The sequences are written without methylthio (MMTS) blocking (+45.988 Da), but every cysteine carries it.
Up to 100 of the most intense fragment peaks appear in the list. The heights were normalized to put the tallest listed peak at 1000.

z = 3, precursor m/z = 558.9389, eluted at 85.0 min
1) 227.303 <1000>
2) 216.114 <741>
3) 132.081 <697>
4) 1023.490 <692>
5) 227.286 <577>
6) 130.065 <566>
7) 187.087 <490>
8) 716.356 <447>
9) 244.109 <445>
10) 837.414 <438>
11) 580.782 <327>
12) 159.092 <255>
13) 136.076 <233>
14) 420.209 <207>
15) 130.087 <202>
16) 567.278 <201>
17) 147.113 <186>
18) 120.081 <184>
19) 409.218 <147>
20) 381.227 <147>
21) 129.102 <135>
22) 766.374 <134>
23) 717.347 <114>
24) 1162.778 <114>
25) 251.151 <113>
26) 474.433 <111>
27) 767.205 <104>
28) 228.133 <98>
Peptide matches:
  GWSALHWAAQFGSEK 99%
Chemical formula: C78H107N21O21
Monoisotopic mass: 1673.7950 Da
Error: -0.1 ppm
Explained intensity: 53%
Bonds covered: 8 of 14
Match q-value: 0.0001
Precursor neutral mass: 1673.795 Da
Residues the ladder does not order: G1-W2, S3-L5, A9-Q10, G12-E14
Identified fragments:
m/z 120.08: immonium F
m/z 129.10: y1-18
m/z 130.09: y1-17
m/z 147.11: y1
m/z 159.09: immonium W
m/z 216.11: a2
m/z 244.11: b2
m/z 251.15: int(LH)
m/z 409.22: int(SALH)
m/z 420.21: y4
m/z 567.28: y5
m/z 580.78: y10^2
m/z 716.36: y13^2
m/z 766.37: y7
m/z 837.41: y8
m/z 1023.49: y9

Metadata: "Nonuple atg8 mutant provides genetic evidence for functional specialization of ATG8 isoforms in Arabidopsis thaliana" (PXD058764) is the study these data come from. The sample was sourced from Arabidopsis thaliana. The sample: strain: Col-0; material: seedlings, 7-day-old; extract: streptavidin pull-down of biotinylated proteins, on-bead trypsin digest. The proteins were cleaved with trypsin. The spectra come from Orbitrap Exploris 480, and fragmentation was by HCD.